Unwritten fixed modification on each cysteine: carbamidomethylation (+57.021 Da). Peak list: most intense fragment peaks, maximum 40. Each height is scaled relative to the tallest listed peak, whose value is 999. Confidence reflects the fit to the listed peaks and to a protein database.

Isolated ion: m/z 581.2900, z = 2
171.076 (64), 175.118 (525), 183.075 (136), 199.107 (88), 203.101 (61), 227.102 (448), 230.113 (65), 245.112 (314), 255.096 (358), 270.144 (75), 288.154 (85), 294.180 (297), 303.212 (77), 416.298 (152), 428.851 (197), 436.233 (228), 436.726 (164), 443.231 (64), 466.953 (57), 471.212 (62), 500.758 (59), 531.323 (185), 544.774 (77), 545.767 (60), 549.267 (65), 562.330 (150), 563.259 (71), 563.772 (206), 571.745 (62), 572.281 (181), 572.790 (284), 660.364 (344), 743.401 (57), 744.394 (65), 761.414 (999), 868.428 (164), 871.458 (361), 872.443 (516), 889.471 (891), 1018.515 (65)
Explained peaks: 761.414 = y6 | 889.471 = y7 | 175.118 = y1 | 872.443 = y7-NH3 | 871.458 = y7-H2O | 255.096 = b2-H2O | 660.364 = y5 | 245.112 = a2 | 436.233 = y7-H2O++ | 531.323 = y4 | 572.281 = p-H2O++ | 436.726 = y7-NH3++ | 416.298 = y3 | 303.212 = y2 | 744.394 = y6-NH3 | 1018.515 = y8 | 230.113 = internal QT | 500.758 = y8-H2O++ | 743.401 = y6-H2O
Rank 1: [+42.0106]-TEQTEDLKR
Confidence in the match: almost certain, 99%
Molecular formula: C47H80N14O20; Monoisotopic mass: 1160.5673 Da; Protein match: Serine/threonine-protein phosphatase CPPED1 (CPPED1, Q9BRF8); Residues: 102-110; Measured neutral mass: 1160.565 Da

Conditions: The sample material stems from Homo sapiens. Digest: trypsin. Fragmentation = HCD.